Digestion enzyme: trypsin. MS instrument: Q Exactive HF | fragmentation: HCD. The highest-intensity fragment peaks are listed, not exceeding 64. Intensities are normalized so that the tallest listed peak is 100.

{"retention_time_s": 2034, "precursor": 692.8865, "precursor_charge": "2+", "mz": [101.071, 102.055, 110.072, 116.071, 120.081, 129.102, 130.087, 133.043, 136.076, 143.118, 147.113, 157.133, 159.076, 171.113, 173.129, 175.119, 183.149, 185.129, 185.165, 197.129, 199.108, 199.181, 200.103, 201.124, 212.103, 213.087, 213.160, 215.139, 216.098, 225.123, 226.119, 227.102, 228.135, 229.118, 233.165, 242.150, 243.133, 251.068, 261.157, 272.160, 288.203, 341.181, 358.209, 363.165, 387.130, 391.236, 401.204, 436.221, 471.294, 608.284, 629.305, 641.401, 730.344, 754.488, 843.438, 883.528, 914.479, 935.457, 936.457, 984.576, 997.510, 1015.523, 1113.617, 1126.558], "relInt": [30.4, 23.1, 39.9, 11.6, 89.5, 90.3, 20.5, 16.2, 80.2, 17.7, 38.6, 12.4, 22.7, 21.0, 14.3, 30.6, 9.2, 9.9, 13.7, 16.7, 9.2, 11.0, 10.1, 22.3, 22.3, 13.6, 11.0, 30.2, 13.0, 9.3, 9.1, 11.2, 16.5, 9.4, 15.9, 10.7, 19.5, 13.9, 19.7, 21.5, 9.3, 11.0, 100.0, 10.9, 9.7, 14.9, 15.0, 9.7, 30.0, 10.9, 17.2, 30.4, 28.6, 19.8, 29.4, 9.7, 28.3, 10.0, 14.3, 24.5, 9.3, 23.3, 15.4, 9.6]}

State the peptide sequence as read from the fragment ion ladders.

Precursor neutral mass is 1383.758 Da (m/z 692.8865, charge state 2+).

y ions read from the C-terminal end; the starting point is water plus a proton (19.018):
y1 147.113: +128.095 = K
y2 261.157: +114.044 = N
y3 358.209: +97.052 = P
y4 471.294: +113.085 = L/I
y6 641.401: +170.107 = a mass that would fit A + V, or G + L/I
y7 754.488: +113.087 = L/I
y8 883.528: +129.040 = E
y9 984.576: +101.048 = T
y10 1113.617: +129.041 = E
Interval from the last y ion to the full peptide (MH+): 271.15 = an unresolved gap

The b series goes from the N-terminus, and its starting value is a proton (1.007):
b2 159.076: +158.069 = a mass that would fit A + S, or G + T
b3 272.160: +113.084 = L/I
b4 401.204: +129.044 = E
b? 914.479: +513.275 = an unresolved gap

These steps get as far as <gap 158.069>LETEL<gap 170.107>LPNK, leaving the gaps open. Mass does not tell L from I, so L stands for either.

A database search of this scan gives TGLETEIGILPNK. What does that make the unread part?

The gap of 158.069 is TG, calculated 158.069.
The gap of 170.107 is GI, calculated 170.106.
Peptide mass: 1383.761 Da (calculated).

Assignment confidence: 0.99
Interpreted peaks:
102.055 → Imm-E
129.102 → y1-H2O
130.087 → y1-NH3
147.113 → y1
159.076 → b2
261.157 → y2
272.160 → b3
341.181 → y3-NH3
358.209 → y3
401.204 → b4
471.294 → y4
641.401 → y6
754.488 → y7
883.528 → y8
914.479 → b9
984.576 → y9
1113.617 → y10